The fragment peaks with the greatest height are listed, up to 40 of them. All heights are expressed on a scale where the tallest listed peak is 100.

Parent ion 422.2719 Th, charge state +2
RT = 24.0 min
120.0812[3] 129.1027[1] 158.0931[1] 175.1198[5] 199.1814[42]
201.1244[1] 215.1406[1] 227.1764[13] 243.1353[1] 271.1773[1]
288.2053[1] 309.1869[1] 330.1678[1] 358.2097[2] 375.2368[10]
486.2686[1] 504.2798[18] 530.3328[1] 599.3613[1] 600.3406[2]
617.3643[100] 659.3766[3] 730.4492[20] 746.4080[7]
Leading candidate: IILESIR
Estimated probability: 0.98
Molecular formula: C38H70N10O11
Monoisotopic mass: 842.5226 Da
Mass error: +7.9 ppm
Precursor neutral mass: 842.529 Da
Order not fixed by the main ion series: none
What each peak is:
158.0931 → y1-17
175.1198 → y1
199.1814 → a2
201.1244 → SI internal
215.1406 → LE-28 internal
227.1764 → b2
243.1353 → LE internal
271.1773 → y2-17
288.2053 → y2
309.1869 → y5^2
330.1678 → LES internal
358.2097 → y3-17
375.2368 → y3
486.2686 → y4-18
504.2798 → y4
600.3406 → y5-17
617.3643 → y5
730.4492 → y6

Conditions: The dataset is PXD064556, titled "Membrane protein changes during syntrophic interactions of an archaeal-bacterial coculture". Species listed for the study: Nitratidesulfovibrio vulgaris str. Hildenborough and Methanococcus maripaludis S2. Conditions of this sample: material: whole cells; medium: CCMA medium, anaerobic, 37 °C; time: stationary phase. Protease: trypsin. Acquisition details: instrument Orbitrap Exploris 480, fragmentation HCD.